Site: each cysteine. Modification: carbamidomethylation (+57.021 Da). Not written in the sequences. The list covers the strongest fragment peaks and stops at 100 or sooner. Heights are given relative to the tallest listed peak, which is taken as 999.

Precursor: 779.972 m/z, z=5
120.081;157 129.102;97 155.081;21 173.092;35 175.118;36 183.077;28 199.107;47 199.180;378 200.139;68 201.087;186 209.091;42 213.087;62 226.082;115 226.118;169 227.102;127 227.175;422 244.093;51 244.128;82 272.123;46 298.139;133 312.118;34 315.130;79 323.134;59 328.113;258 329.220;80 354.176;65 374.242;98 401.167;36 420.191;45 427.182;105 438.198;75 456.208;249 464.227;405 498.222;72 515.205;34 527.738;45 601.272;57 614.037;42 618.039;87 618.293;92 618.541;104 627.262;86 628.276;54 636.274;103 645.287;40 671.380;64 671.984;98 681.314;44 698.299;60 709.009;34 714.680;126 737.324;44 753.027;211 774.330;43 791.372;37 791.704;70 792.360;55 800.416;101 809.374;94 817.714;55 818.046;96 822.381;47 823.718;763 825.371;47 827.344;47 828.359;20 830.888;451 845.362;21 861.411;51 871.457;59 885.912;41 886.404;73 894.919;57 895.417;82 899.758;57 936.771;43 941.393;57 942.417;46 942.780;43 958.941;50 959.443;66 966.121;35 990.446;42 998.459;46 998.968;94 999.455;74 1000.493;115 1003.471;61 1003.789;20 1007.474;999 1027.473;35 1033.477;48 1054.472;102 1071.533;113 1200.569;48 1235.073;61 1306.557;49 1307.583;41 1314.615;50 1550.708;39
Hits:
#1 LLFPEAEAEAENLPDDKPQQPTRPQEQSTGDTMGR, probability 99%
Mods: none | Calculated monoisotopic mass: 3894.8330 Da | Matched intensity: 77% | Bond coverage: 22 of 34 | Protein: Outer kinetochore KNL1 complex subunit ZWINT (ZWINT, O95229) | Location: 223-257
Interpreted peaks:
  120.081 Imm-F
  173.092 internal EA-CO
  175.118 y1
  183.077 internal EA-H2O
  199.107 internal PT
  199.180 a2
  201.087 internal EA
  209.091 internal PE-H2O
  213.087 internal PD
  226.082 internal EN-H2O
  226.118 internal PQ
  227.102 internal PE
  227.175 b2
  244.093 internal EN
  244.128 internal DK
  272.123 internal AEA
  298.139 internal PEA
  315.130 internal AEN
  328.113 internal PDD
  354.176 internal PQQ
  374.242 b3
  401.167 internal EAEA
  427.182 internal PEAE
  456.208 internal PDDK
  464.227 y4
  498.222 internal PEAEA
  627.262 internal PEAEAE
  636.274 y6
  671.380 b6
  671.984 y18+++
  681.314 internal PDDKPQ
  714.680 y19+++
  737.324 y7
  753.027 y20+++
  791.372 y21+++
  791.704 y21+++ isotope
  800.416 b7
  822.381 y15-NH3++
  823.718 y22+++
  830.888 y15++
  861.411 y23+++
  871.457 b8
  885.912 y16-H2O++
  886.404 y16-NH3++
  894.919 y16++
  895.417 y16++ isotope
  958.941 y17++
  959.443 y17++ isotope
  966.121 y26+++
  998.459 y18-H2O++
  998.968 y18-NH3++
  1000.493 b9
  1007.474 y18++
  1071.533 b10
  1200.569 b11
  1235.073 y22++
  1306.557 y12
  1314.615 b12

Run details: The sample under study is from Homo sapiens. Enzyme: trypsin. Fragmentation mode: HCD.